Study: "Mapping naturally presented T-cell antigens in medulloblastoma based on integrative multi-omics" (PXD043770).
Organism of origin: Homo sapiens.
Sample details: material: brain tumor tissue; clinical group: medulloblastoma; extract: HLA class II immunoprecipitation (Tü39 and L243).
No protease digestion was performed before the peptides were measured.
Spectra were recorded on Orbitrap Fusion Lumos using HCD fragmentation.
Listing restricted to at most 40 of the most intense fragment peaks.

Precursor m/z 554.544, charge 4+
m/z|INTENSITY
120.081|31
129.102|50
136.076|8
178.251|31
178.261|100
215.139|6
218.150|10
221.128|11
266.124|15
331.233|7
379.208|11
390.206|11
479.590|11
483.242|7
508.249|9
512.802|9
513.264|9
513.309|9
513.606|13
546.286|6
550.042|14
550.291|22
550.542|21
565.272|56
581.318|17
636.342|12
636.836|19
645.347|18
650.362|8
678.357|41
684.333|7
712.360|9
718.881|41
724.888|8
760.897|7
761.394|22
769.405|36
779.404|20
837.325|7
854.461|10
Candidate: HQLEGLTFQMKKNAEELKA
How sure: very high, 99%
Elemental formula: C97H159N27O30S | Theoretical neutral mass: 2214.1467 Da | Share of listed intensity explained: 62% | Bonds covered: 10 of 18 | Species: Homo sapiens
Ion assignments:
* 120.081 = Imm-F
* 215.139 = internal LT
* 218.150 = y2
* 266.124 = b2
* 331.233 = y3
* 379.208 = b3
* 390.206 = b7++
* 479.590 = y12+++
* 508.249 = b4
* 550.042 = prec-H2O++++
* 550.291 = prec-NH3++++
* 550.542 = prec-NH3++++ M+1
* 565.272 = b5
* 581.318 = y10++
* 636.342 = y11-H2O++
* 636.836 = y11-NH3++
* 645.347 = y11++
* 650.362 = a6
* 678.357 = b6
* 718.881 = y12++
* 760.897 = y13-NH3++
* 761.394 = b7-H2O
* 769.405 = y13++
* 779.404 = b7
* 854.461 = y15++